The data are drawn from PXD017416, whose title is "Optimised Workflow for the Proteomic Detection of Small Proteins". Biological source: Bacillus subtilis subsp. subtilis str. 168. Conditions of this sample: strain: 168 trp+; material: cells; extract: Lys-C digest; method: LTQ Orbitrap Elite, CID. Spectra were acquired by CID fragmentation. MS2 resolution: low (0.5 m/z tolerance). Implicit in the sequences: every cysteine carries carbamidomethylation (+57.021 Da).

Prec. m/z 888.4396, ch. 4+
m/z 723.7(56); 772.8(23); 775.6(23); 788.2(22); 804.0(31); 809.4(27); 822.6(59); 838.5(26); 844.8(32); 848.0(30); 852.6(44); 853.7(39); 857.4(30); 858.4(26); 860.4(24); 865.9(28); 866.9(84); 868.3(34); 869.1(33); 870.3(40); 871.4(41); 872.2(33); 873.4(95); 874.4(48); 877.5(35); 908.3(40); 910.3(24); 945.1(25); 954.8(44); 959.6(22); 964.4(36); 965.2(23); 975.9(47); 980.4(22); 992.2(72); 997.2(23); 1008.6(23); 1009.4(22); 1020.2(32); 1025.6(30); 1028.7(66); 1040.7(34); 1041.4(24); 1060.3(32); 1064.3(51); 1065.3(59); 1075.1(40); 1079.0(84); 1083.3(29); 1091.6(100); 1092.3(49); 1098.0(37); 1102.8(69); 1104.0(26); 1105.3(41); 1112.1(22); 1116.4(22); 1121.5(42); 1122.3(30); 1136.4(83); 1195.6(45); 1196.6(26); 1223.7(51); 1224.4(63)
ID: FADNAADTADIGFDAQLK(carb)VVDEAINQVSSQRAK
Posterior probability: 40%
Fragment ions: {"y7": 775.6, "y16^2": 908.3, "y18^2": 1028.7, "y19^2": 1064.3, "y20^2": 1121.5, "y21^2": 1195.6, "y22^2": 1223.7, "b9": 877.5, "b18^2": 954.8, "b8-H2O": 788.2}